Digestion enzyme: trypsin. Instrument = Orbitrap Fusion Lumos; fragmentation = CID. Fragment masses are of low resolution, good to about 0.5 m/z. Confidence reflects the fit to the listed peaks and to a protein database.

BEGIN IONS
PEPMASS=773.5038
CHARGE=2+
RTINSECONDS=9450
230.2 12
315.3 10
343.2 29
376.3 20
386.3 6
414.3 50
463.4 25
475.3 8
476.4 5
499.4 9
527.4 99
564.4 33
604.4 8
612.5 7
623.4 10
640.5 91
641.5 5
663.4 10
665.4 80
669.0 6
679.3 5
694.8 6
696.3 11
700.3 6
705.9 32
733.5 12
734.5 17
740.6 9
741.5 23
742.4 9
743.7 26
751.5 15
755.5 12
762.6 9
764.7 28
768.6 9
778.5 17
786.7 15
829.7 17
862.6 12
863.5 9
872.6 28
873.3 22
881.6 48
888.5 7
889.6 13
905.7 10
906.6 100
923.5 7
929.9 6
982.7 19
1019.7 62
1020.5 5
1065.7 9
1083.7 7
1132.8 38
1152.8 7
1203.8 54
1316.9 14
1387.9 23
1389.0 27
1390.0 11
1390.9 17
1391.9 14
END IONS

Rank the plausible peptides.
[TMT6plex]-LALIQITTSK[TMT6plex]
Match confidence: high
Also possible: n/a

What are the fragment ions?
- a1+, 315.3
- b1+, 343.2
- y1+, 376.3
- a2+, 386.3
- b2+, 414.3
- y2+, 463.4
- a3+, 499.4
- b3+, 527.4
- y3+, 564.4
- a4+, 612.5
- b4+, 640.5
- b4+ isotope, 641.5
- y4+, 665.4
- a5+, 740.6
- b5-NH3+, 751.5
- p-H2O++, 764.7
- b5+, 768.6
- y5+, 778.5
- b6+, 881.6
- y6-H2O+, 888.5
- y6-NH3+, 889.6
- y6+, 906.6
- b7+, 982.7
- y7+, 1019.7
- y7+ isotope, 1020.5
- b8-H2O+, 1065.7
- b8+, 1083.7
- y8+, 1132.8
- b9-H2O+, 1152.8
- y9+, 1203.8

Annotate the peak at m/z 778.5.
The peak at m/z 778.5 comes from y5+, that is, the last 5 residues (ITTSK), charge 1+.

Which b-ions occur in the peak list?
b1, b2, b3, b4, b5, b6, b7 and b8.